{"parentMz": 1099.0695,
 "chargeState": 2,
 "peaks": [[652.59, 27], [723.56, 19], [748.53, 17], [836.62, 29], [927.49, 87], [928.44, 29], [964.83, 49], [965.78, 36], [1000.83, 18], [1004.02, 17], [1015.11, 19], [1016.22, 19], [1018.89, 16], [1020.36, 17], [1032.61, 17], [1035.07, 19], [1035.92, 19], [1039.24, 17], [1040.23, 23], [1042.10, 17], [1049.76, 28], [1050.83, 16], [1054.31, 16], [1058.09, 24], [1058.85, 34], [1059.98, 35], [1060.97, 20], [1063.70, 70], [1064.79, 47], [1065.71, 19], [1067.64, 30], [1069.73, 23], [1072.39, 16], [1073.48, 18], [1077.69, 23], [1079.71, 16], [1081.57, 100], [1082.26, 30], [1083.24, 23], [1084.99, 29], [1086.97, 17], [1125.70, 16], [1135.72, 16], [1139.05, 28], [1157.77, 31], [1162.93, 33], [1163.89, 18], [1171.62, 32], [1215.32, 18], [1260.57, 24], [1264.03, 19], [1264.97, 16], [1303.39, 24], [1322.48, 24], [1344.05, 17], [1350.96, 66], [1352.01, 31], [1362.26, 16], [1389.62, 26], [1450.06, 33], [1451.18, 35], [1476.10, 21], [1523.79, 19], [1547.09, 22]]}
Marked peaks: 652.59 -> y5, 723.56 -> y6, 836.62 -> y7, 964.83 -> y8, 1063.70 -> y9, 1162.93 -> y10, 1264.03 -> y11, 1350.96 -> y12, 1450.06 -> y13, 1020.36 -> y19++, 748.53 -> b8, 1035.92 -> b11, 1344.05 -> b14-H2O, 965.78 -> y8 13C, 1064.79 -> y9 13C, 1163.89 -> y10 13C, 1264.97 -> y11 13C, 1352.01 -> y12 13C, 1451.18 -> y13 13C
Possible peptides:
#1 ASYGVGNVVSTVVQLAQTTM(+15.99)R (prob. 0.99)
Theoretical neutral mass: 2196.1209 Da
Explained intensity: 35%
Cleavages seen: 10 of 20
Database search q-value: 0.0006
Neutral mass: 2196.124 Da
Order not fixed by the main ion series: A1-S2, Y3-V8, Q17-R21

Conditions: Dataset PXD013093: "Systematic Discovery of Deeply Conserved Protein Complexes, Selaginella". This one is from Selaginella moellendorffii. Conditions of this sample: run type: fraction series; material: green tissue; extract: native protein extract, size exclusion chromatography; fraction: SEC fraction 04. The proteins had been digested by trypsin. The data come from Orbitrap Fusion Lumos. Expect fragment mass errors of up to 0.5 m/z.